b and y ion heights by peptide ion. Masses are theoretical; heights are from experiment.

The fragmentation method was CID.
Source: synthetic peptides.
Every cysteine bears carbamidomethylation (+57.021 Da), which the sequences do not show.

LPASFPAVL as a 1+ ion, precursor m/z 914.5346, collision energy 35
282.181 2 b3
302.207 1 y3
369.213 2 b4
399.260 35 y4
516.282 42 b5
546.329 11 y5
613.334 2 b6
633.361 5 y6
684.372 14 b7
704.398 1 y7
783.440 100 b8
801.451 9 y8

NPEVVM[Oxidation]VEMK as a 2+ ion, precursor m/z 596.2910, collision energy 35
212.103 7 b2
278.153 10 y2
327.153 1 y5++
341.146 12 b3
376.688 4 y6++
407.196 10 y3
426.222 1 y7++
440.214 19 b4
490.743 6 y8++
506.264 15 y4
539.270 100 y9++
539.282 100 b5
653.300 23 y5
686.318 7 b6
752.368 54 y6
785.386 9 b7
851.437 35 y7
914.429 13 b8
980.479 17 y8
1045.469 8 b9
1077.532 1 y9

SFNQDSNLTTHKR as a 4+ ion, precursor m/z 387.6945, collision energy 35
147.429 1 y3+++
152.111 1 y2++
175.119 3 y1
181.112 1 y4+++
214.794 1 y5+++
220.640 1 y3++
235.108 23 b2
252.489 5 y6+++
271.164 2 y4++
290.503 7 y7+++
303.214 2 y2
319.514 13 y8+++
321.688 45 y5++
349.151 4 b3
357.856 11 y9+++
378.230 44 y6++
400.542 3 y10+++
435.251 100 y7++
438.557 65 y11+++
440.273 1 y3
458.553 7 b12+++
477.209 10 b4
478.767 71 y8++
487.580 5 y12+++
536.281 19 y9++
541.320 2 y4
592.236 14 b5
600.310 1 y10++
642.368 1 y5
679.268 1 b6
687.326 1 b12++
793.311 3 b7
906.395 1 b8

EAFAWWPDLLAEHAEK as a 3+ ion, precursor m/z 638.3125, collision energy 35
201.087 1 b2
276.155 1 y2
307.151 1 y5++
347.193 1 y3
348.155 1 b3
399.211 1 y7++
419.193 1 b4
455.753 1 y8++
484.251 1 y4
513.267 1 y9++
561.793 9 y10++
605.272 1 b5
613.294 1 y5
654.833 100 y11++
684.331 1 y6
747.872 56 y12++
783.391 12 y13++
783.872 12 b13++
791.351 1 b6
797.415 1 y7
856.925 9 y14++
883.912 1 b15++
892.444 1 y15++
910.499 1 y8
1003.431 1 b8
1025.526 1 y9
1116.515 1 b9
1122.579 1 y10
1308.658 1 y11
1637.775 1 b14

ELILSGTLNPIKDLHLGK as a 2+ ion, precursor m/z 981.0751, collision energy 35
317.218 12 y3
356.218 7 b3
454.277 17 y4
469.302 5 b4
556.334 6 b5
567.361 50 y5
613.356 3 b6
624.377 2 y11++
640.385 5 b12++
674.901 5 y12++
682.388 25 y6
703.412 11 y13++
714.403 13 b7
746.928 11 y14++
754.440 3 b14++
803.470 44 y15++
810.483 37 y7
822.970 50 b15++
827.487 8 b8
860.012 23 y16++
879.512 100 b16++
908.022 51 b17++
916.554 43 y17++
923.567 13 y8
941.530 27 b9
1020.620 71 y9
1038.583 4 b10
1134.663 50 y10
1151.667 5 b11
1247.747 20 y11
1279.762 3 b12
1348.795 11 y12
1394.789 52 b13
1405.816 19 y13
1492.848 22 y14
1507.873 37 b14
1605.932 6 y15
1644.932 17 b15
1719.016 6 y16
1758.016 2 b16
1815.037 2 b17

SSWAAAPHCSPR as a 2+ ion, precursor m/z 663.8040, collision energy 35
272.172 3 y2
359.204 4 y3
361.151 4 b3
377.177 3 y6++
412.695 1 y7++
432.188 5 b4
448.214 3 y8++
483.732 8 y9++
503.225 7 b5
519.234 6 y4
528.222 2 b10++
574.262 10 b6
576.748 17 b11++
576.772 17 y10++
620.288 2 y11++
656.293 4 y5
671.315 1 b7
753.346 100 y6
808.374 3 b8
824.383 39 y7
895.420 23 y8
966.457 9 y9
968.404 5 b9
1055.436 3 b10
1152.489 1 b11
1152.537 1 y10

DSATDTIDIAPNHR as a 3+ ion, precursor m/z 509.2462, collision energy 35
175.119 6 y1
203.066 8 b2
262.140 4 y4++
274.103 3 b3
297.659 2 y5++
312.178 1 y2
354.201 7 y6++
375.151 4 b4
411.714 3 y7++
426.221 1 y3
468.257 6 y8++
490.178 6 b5
518.780 6 y9++
523.274 10 y4
576.294 37 y10++
591.226 1 b6
594.311 3 y5
626.818 58 y11++
662.336 100 y12++
676.310 1 b13++
704.310 1 b7
705.852 1 y13++
707.395 1 y6
819.337 1 b8
822.422 1 y7
932.421 1 b9
935.506 1 y8
1003.458 1 b10
1151.580 1 y10

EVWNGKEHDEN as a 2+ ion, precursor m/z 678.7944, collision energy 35
229.118 5 b2
262.103 8 y2
322.120 1 y5++
377.130 7 y3
386.167 1 y6++
414.678 2 y7++
415.198 6 b3
422.203 1 b7++
471.699 7 y8++
490.733 16 b8++
514.189 19 y4
529.241 8 b4
548.246 39 b9++
564.739 100 y9++
586.262 8 b5
612.768 72 b10++
614.273 18 y10++
643.232 22 y5
714.357 4 b6
771.327 11 y6
828.348 49 y7
843.400 9 b7
942.391 48 y8
980.458 23 b8
1095.485 23 b9
1128.470 27 y9
1224.528 1 b10
1227.539 1 y10

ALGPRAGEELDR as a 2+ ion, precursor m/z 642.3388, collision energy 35
185.128 1 b2
242.150 1 b3
283.674 1 b6++
290.146 2 y2
312.185 1 b7++
339.203 1 b4
359.672 1 y6++
376.706 1 b8++
395.190 1 y7++
403.230 24 y3
441.227 1 b9++
473.241 1 y8++
495.304 7 b5
521.767 4 y9++
532.273 33 y4
550.278 8 y10++
566.341 3 b6
606.820 3 y11++
623.362 4 b7
661.315 2 y5
718.337 14 y6
752.405 31 b8
789.374 21 y7
881.448 41 b9
945.475 1 y8
994.532 14 b10
1042.528 1 y9
1099.549 1 y10
1109.559 100 b11

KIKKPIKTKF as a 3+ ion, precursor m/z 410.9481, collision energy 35
147.594 1 y2++
166.086 26 y1
198.118 2 y3++
242.186 13 b2
249.692 2 b4++
262.166 1 y4++
294.181 2 y2
298.218 1 b5++
318.708 1 y5++
354.760 7 b6++
367.234 46 y6++
370.281 10 b3
395.229 11 y3
418.808 5 b7++
431.281 13 y7++
469.331 18 b8++
495.329 76 y8++
498.376 11 b4
523.324 18 y4
533.379 39 b9++
551.871 100 y9++
595.429 2 b5
636.408 4 y5
708.513 4 b6
733.461 27 y6
836.608 2 b7
861.556 8 y7
937.656 2 b8
989.651 1 y8

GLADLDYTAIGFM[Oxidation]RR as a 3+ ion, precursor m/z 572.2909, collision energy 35
171.113 3 b2
175.119 1 y1
242.150 3 b3
313.166 1 y4++
341.676 1 y5++
357.177 2 b4
398.218 1 y6++
433.737 1 y7++
470.261 4 b5
484.261 1 y8++
565.792 4 y9++
585.288 1 b6
623.306 13 y10++
625.324 1 y4
679.848 13 y11++
682.345 1 y5
737.361 61 y12++
748.351 1 b7
772.880 100 y13++
829.422 1 y14++
849.399 1 b8
866.466 1 y7
920.436 1 b9
1033.520 1 b10
1130.578 1 y9

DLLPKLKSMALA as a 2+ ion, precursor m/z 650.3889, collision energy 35
203.139 2 y2
229.118 35 b2
274.176 1 y3
342.202 12 b3
367.217 1 y7++
405.217 1 y4
431.265 3 y8++
439.255 1 b4
448.284 4 b8++
479.791 70 y9++
492.249 20 y5
513.804 2 b9++
536.333 19 y10++
549.323 6 b10++
567.350 2 b5
592.875 20 y11++
605.865 17 b11++
620.344 8 y6
680.434 6 b6
733.428 13 y7
808.529 6 b7
861.523 6 y8
895.561 2 b8
958.575 100 y9
1026.602 4 b9
1071.659 3 y10
1097.639 8 b10
1210.723 1 b11